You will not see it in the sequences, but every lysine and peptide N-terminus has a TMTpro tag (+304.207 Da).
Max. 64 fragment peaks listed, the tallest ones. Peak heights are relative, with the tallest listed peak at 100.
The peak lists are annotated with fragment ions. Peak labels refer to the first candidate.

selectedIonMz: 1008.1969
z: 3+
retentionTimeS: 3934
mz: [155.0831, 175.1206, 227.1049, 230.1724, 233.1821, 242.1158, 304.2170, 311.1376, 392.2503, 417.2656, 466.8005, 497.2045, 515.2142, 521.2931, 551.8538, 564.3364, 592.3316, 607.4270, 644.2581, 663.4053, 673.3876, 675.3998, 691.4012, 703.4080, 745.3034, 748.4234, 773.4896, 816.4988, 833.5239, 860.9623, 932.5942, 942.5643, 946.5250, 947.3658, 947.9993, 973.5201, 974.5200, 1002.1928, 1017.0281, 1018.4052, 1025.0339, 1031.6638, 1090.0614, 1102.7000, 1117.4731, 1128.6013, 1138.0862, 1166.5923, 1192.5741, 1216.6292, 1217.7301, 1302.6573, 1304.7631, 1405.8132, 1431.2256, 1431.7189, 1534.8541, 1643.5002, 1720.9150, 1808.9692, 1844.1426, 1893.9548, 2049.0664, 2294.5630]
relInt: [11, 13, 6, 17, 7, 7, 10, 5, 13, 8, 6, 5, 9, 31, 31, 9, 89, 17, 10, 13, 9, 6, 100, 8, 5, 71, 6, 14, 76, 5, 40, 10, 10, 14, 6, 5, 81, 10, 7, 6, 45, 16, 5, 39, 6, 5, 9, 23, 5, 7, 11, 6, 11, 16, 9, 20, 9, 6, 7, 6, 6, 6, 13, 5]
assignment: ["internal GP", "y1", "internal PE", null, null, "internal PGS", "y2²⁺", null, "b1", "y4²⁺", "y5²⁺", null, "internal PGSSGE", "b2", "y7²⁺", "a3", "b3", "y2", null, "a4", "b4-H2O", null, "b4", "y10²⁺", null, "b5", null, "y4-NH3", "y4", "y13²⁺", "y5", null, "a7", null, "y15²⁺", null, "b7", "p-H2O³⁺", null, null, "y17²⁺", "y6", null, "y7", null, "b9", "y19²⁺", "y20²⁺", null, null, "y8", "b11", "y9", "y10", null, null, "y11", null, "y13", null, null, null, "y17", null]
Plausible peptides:
1. SEAVGPEPGSSGEETSDAVVPEKR	0.99
Modifications: only the fixed ones
Monoisotopic mass: 3021.5388 Da
Matched intensity: 83%
Precursor neutral mass: 3021.569 Da
Residues whose order the peaks leave open: P6-E7, P8-G9, G12-E13, P21-E22

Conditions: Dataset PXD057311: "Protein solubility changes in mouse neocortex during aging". This one is from Mus musculus. Conditions of this sample: run type: fraction series; material: neocortex; fraction: basic pH fraction 30. The proteins underwent trypsin digestion. Spectra were acquired by HCD fragmentation; the instrument was Orbitrap Exploris 480.